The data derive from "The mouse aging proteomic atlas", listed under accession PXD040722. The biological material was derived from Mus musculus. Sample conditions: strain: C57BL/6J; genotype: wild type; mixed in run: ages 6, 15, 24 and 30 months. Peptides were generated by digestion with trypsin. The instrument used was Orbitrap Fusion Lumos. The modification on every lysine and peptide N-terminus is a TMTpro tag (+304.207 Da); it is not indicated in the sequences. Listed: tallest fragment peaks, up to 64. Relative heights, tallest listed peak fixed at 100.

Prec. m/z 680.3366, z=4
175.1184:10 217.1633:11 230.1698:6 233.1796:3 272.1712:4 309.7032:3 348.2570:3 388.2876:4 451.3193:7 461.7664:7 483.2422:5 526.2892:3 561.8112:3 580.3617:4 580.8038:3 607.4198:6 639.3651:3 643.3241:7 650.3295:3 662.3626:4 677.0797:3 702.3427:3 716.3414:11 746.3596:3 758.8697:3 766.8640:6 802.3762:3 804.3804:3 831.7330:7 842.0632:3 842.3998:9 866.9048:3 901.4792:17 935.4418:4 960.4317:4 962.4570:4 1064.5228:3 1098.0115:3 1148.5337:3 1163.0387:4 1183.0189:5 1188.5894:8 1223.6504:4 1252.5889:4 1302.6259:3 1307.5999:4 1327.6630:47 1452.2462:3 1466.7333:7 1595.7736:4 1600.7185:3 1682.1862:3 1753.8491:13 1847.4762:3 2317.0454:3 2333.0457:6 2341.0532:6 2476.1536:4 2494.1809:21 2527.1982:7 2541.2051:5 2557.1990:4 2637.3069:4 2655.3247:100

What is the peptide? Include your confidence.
{"RM[Oxidation]QNDSAENETAEGEEKR": "99%"}

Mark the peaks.
y1	175.1184
y2	607.4198
y5^2+	461.7664
y6^2+	526.2892
y7^2+	561.8112
y8	1223.6504
y10	1466.7333
y11	1595.7736
y13	1753.8491
b5^2+	483.2422
b8	1252.5889
b5-64	901.4792
b8-64	1188.5894
b9-64	1302.6259
b17-17	2527.1982

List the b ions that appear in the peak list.
b5 and b8.

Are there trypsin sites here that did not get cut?
The count is 2, after R1 and K17.

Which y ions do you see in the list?
y1, y2, y5, y6, y7, y8, y10, y11 and y13.